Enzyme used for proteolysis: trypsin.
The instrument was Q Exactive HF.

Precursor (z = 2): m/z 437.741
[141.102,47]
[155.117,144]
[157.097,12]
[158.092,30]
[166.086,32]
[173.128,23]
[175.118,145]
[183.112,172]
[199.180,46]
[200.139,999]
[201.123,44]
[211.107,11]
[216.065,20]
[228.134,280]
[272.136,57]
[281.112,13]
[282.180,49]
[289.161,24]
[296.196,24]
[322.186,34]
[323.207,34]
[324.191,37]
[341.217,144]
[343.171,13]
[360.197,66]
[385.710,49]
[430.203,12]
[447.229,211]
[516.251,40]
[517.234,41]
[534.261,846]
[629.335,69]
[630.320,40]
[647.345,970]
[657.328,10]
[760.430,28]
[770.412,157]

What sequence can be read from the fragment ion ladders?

Converting the precursor at m/z 437.741 (2+) to neutral mass gives 873.467 Da.

y series, C-terminal residue first, counted from water plus a proton (19.018):
y1 175.118: +156.100 = R
y2 289.161: +114.043 = N
y3 360.197: +71.036 = A
y4 447.229: +87.032 = S
y5 534.261: +87.032 = S
y6 647.345: +113.084 = L/I
y7 760.430: +113.085 = L/I
Gap between the last y ion and the whole peptide (MH+): 114.04 = N

The b ions, taken from the N-terminus, build up from a proton (1.007):
b2 228.134: +227.127 = a gap (could be A + R, or L/I + N, or Q + V, in either order)
b3 341.217: +113.083 = L/I

With a calculated mass of 873.467 Da, NLLSSANR is the matched peptide. Caveat: nothing in these steps tells L from I.

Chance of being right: 99%
Peak assignments:
* 175.118 = y1
* 289.161 = y2
* 360.197 = y3
* 447.229 = y4
* 534.261 = y5
* 647.345 = y6
* 760.430 = y7
* 228.134 = b2
* 341.217 = b3
* 158.092 = y1-NH3
* 272.136 = y2-NH3
* 343.171 = y3-NH3
* 430.203 = y4-NH3
* 516.251 = y5-H2O
* 517.234 = y5-NH3
* 629.335 = y6-H2O
* 630.320 = y6-NH3
* 211.107 = b2-NH3
* 323.207 = b3-H2O
* 324.191 = b3-NH3
* 200.139 = a2
* 173.128 = int. LS-CO
* 183.112 = int. LS-H2O
* 201.123 = int. LS